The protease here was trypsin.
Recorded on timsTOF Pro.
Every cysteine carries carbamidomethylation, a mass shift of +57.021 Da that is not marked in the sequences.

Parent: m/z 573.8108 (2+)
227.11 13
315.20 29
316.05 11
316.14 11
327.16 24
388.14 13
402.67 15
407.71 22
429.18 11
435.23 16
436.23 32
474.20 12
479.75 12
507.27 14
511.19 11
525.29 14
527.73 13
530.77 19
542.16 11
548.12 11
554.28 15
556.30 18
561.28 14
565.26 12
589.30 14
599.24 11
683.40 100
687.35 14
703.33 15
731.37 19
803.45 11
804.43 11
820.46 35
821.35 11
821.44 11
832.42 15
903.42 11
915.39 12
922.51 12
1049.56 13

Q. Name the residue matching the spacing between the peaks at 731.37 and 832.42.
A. Gap of 101.05 observed, consistent with residue mass 101.05 for threonine (T).

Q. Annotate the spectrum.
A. y3 at 315.20; b3 at 327.16; b8-H2O^2 at 407.71; int THPV at 435.23; y10^2 at 525.29; b5 at 561.28; y7 at 683.40; b7 at 731.37; y8-NH3 at 803.45; a8 at 804.43; y8 at 820.46; b8 at 832.42; y10 at 1049.56

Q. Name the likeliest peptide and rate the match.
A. PQTHPVATPAK
ID confidence: confident, 98%

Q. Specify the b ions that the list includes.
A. b3, b5, b7 and b8.

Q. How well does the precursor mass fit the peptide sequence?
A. The deviation from the calculated m/z of 573.8169 is -10.7 ppm.

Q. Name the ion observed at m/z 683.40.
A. Peak m/z 683.40 -> y7: the last 7 residues (PVATPAK), charge 1+.